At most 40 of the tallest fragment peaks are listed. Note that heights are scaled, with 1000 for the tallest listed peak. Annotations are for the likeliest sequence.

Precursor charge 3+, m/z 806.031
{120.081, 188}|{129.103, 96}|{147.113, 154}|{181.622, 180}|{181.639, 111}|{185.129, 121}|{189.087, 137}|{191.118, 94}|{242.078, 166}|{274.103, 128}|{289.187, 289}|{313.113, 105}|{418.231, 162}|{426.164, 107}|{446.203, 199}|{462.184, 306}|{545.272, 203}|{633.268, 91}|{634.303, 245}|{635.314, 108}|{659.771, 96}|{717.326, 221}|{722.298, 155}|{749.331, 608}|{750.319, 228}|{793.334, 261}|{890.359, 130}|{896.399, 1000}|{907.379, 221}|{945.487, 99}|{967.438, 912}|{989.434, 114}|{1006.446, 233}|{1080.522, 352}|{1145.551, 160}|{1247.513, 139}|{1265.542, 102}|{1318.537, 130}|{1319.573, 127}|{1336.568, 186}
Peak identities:
120.081: immonium F
129.103: y1-H2O
147.113: y1
185.129: internal AL
189.087: b2
274.103: internal TGD
289.187: y3
418.231: y4
446.203: internal PYAN
462.184: b5
545.272: internal PYANV
634.303: y6
722.298: b7
749.331: y7
793.334: b8
890.359: b9-NH3
896.399: y8
907.379: b9
967.438: y9
1006.446: b10
1080.522: y10
1247.513: b13-H2O
1336.568: b14
Sequence: TSTGDPYANVGDSALAFDSEEAAK (very high)
Chemical formula: C102H154N26O42
Calculated monoisotopic mass: 2415.0714 Da
Matched intensity: 74%
Backbone bonds with an ion: 14 of 23
Observed mass: 2415.071 Da

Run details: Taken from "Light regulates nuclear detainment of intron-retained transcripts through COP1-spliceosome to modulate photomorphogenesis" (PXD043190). This sample is of Arabidopsis thaliana origin. Experimental condition: genotype: DCS1 overexpression (YFP tag); treatment: immunoprecipitation bait DCS1 (YFP tag). Proteins were digested with trypsin. Instrument = Orbitrap Fusion; fragmentation = HCD.